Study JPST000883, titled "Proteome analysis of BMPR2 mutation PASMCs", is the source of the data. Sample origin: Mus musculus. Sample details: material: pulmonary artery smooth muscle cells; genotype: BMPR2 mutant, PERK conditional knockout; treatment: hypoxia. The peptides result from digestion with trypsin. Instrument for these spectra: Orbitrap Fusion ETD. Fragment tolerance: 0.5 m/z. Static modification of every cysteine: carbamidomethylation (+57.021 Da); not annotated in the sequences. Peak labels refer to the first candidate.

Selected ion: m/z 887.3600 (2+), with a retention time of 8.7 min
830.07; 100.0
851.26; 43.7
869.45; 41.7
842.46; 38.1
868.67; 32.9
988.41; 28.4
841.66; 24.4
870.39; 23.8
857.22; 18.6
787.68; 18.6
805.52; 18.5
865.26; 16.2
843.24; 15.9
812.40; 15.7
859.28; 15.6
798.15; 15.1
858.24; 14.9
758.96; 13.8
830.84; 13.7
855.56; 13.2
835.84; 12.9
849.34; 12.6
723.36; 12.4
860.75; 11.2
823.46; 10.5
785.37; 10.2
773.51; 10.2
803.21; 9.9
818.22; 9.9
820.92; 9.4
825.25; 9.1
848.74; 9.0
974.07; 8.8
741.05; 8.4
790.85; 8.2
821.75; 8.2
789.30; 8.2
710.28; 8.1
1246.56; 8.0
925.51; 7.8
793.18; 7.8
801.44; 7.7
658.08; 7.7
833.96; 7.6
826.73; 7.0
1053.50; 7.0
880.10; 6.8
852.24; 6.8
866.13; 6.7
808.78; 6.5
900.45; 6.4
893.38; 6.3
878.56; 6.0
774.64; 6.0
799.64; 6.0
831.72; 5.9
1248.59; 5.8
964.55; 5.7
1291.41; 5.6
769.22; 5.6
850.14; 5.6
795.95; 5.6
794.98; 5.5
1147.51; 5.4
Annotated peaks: 723.36 [y12²⁺] | 769.22 [b6-NH3] | 801.44 [y13²⁺] | 830.07 [y14²⁺] | 865.26 [b7-H2O] | 866.13 [b7-H2O M+1] | 988.41 [y9] | 1291.41 [y11-NH3]
Best match: DGRHCCPGGFHCSAR
Certainty: very likely, 90%
Calculated mass: 1772.7042 Da
Explained intensity: 21%
Precursor neutral mass: 1772.705 Da